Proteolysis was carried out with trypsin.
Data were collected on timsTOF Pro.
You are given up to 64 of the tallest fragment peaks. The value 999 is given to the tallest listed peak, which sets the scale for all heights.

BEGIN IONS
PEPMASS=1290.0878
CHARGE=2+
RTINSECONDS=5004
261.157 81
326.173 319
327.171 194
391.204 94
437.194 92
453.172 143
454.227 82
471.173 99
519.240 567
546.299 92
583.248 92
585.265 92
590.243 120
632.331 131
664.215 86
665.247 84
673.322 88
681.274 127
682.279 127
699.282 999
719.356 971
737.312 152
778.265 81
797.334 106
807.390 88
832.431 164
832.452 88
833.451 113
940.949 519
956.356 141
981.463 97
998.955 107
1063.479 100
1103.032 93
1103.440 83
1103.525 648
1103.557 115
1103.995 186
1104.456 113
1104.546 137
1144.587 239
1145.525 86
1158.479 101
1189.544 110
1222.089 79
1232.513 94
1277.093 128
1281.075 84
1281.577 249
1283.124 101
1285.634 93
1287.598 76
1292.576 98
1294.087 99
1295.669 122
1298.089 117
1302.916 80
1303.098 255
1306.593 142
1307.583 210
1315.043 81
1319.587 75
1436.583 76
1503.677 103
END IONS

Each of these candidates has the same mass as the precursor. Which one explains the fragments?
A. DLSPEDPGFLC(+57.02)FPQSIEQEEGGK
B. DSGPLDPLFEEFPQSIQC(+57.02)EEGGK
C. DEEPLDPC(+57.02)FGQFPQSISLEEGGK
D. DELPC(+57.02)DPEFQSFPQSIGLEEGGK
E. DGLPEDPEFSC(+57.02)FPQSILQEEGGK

It's C: DEEPLDPC(+57.02)FGQFPQSISLEEGGK. Matching b and y ions: 2 for A, 2 for B, 12 for C, 5 for D and 2 for E.

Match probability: 0.99
Peak labels:
- 261.157: y3+
- 326.173: int. PLD
- 471.173: b4+
- 519.240: y5+
- 590.243: int. PC(+57.02)FGQ
- 632.331: y6+
- 681.274: b6-H2O+
- 699.282: b6+
- 719.356: y7+
- 737.312: int. PC(+57.02)FGQF
- 832.431: y8+
- 940.949: y17++
- 956.356: b8+
- 1103.440: b9+
- 1103.525: y20++
- 1144.587: y11+
- 1281.075: precursor-H2O++
- 1281.577: precursor-NH3++